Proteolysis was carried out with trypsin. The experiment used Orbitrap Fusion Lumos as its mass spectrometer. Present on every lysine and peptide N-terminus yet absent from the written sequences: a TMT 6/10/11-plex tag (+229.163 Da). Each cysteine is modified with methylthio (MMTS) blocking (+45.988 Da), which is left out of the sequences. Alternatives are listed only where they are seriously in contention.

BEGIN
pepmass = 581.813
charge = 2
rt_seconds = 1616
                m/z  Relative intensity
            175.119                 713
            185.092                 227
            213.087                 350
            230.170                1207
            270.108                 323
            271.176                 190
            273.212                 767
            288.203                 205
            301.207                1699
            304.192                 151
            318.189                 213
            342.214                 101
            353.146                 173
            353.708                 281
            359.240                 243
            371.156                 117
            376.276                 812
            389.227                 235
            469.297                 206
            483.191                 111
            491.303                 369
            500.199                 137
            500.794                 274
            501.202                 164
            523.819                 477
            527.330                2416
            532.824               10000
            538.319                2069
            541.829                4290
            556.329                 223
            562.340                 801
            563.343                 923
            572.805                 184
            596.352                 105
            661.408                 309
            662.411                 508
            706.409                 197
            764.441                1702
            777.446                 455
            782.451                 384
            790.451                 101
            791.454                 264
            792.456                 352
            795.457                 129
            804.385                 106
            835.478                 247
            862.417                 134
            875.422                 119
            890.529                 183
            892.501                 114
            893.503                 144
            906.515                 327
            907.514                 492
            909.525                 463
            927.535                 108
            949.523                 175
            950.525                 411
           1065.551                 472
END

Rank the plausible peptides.
1) APAS(+79.97)PAAIR, 99%

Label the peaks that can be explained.
  175.119 y1
  288.203 y2
  359.240 y3
  527.330 y5
  862.417 y8
  301.207 b1
  469.297 b3
  804.385 b6
  875.422 b7
  271.176 y2-NH3
  342.214 y3-NH3
  596.352 y6-H3PO4
  764.441 y8-H3PO4
  538.319 b4-H3PO4
  706.409 b6-H3PO4
  777.446 b7-H3PO4
  890.529 b8-H3PO4
  273.212 a1
  532.824 parent-H3PO4++
  572.805 parent-H2O++
  230.170 intact tag

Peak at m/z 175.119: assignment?
m/z 175.119 is assigned as y1, that is, the last residue (R), charge 1+.